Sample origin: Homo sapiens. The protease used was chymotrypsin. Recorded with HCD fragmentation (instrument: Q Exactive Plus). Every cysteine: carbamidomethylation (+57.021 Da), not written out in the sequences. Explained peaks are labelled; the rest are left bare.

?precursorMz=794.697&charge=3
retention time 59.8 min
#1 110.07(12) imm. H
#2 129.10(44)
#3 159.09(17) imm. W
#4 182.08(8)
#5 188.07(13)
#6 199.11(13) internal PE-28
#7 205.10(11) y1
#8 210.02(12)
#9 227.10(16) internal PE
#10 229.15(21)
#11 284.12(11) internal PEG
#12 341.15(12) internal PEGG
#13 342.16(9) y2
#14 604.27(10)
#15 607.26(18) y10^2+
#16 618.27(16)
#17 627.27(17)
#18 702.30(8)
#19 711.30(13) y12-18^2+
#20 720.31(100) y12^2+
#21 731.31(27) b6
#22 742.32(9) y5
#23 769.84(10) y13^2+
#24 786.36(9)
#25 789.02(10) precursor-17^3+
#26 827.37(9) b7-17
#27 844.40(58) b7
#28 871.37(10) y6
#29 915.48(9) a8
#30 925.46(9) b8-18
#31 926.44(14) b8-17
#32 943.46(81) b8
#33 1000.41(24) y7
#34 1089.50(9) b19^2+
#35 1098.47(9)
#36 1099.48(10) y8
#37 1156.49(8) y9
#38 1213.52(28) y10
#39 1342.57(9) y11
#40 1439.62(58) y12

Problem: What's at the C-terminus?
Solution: Tryptophan (W).

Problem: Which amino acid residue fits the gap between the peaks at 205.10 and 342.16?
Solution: The residue matching the gap of 137.06 is histidine (H), residue mass 137.06.

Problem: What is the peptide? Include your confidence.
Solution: KCQQEGLVPEGGVEEERDHW
Certainty: confident

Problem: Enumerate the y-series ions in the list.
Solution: y1, y2, y5, y6, y7, y8, y9, y10, y11, y12 and y13.

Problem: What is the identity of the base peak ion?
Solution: You are looking at y12^2+ at m/z 720.31, which corresponds to the last 12 residues (PEGGVEEERDHW), charge 2+.